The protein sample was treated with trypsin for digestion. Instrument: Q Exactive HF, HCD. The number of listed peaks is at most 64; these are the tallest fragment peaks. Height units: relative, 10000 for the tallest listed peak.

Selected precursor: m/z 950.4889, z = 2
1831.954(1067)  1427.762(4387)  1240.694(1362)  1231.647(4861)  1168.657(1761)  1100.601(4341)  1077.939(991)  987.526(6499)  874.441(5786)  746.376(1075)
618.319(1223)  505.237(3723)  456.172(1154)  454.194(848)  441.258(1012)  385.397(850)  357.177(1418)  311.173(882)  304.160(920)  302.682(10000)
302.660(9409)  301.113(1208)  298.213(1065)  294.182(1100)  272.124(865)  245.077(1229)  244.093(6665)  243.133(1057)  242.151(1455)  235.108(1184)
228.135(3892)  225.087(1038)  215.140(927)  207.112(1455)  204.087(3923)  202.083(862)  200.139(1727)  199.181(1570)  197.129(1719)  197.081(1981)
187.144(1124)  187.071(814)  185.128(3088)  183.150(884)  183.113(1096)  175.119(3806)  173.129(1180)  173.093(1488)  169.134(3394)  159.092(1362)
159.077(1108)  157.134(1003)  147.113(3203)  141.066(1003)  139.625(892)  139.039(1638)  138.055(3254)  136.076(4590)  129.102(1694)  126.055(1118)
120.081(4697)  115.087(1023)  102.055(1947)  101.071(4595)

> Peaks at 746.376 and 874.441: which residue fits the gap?
It works out to 128.065, which fits glutamine (Q) (residue mass 128.059).

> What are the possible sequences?
1. ATGENPVMLLQQLSNER (0.99)

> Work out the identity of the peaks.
{"175.119": "y1", "304.160": "y2", "505.237": "y4", "618.319": "y5", "746.376": "y6", "874.441": "y7", "987.526": "y8", "1100.601": "y9", "1231.647": "y10", "1427.762": "y12", "173.093": "b2", "456.172": "b5-NH3", "301.113": "internal GEN", "311.173": "internal NPV", "101.071": "imm(Q)", "102.055": "imm(E)"}